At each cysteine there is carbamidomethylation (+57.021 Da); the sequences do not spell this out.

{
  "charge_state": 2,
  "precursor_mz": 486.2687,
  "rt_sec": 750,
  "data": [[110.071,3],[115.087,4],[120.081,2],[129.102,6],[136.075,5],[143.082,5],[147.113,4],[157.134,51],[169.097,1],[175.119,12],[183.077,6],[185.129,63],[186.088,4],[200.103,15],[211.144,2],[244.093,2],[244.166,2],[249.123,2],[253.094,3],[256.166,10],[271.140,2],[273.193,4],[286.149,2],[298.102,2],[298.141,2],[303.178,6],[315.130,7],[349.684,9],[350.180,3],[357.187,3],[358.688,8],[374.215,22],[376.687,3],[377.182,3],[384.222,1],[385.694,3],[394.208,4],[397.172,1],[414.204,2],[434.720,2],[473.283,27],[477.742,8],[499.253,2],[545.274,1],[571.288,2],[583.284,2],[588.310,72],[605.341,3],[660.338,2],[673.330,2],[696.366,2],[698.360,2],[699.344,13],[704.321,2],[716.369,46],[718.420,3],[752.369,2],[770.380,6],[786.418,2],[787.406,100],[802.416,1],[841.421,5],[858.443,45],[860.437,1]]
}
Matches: {"LAAQDVAQR": "99%"}
Mods: none; Calculated mass: 970.5196 Da; Taxon: Mus musculus; Measured neutral mass: 970.523 Da; Cleavage: one end was not made by the enzyme
Peak assignments: [(175.119, "y1"), (303.178, "y2"), (374.215, "y3"), (473.283, "y4"), (588.310, "y5"), (716.369, "y6"), (358.688, "y6²⁺"), (787.406, "y7"), (394.208, "y7²⁺"), (858.443, "y8"), (185.129, "b2"), (256.166, "b3"), (384.222, "b4"), (499.253, "b5"), (286.149, "y2-NH3"), (357.187, "y3-NH3"), (571.288, "y5-NH3"), (698.360, "y6-H2O"), (699.344, "y6-NH3"), (349.684, "y6-H2O²⁺"), (770.380, "y7-NH3"), (385.694, "y7-NH3²⁺"), (841.421, "y8-NH3"), (157.134, "a2"), (115.087, "AA-CO internal"), (143.082, "AA internal"), (200.103, "AQ internal"), (244.093, "QD internal"), (271.140, "AAQ internal"), (315.130, "AQD internal")]

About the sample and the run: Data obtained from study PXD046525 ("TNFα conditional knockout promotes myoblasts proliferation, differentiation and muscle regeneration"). This sample is of Mus musculus origin. The sample: material: primary myoblasts; genotype: floxed control (Tnf flox); time: 2 days differentiation; extract: cytoplasmic protein fraction. Enzymatic digestion was performed using trypsin. Fragmentation: HCD; instrument: Orbitrap Exploris 480.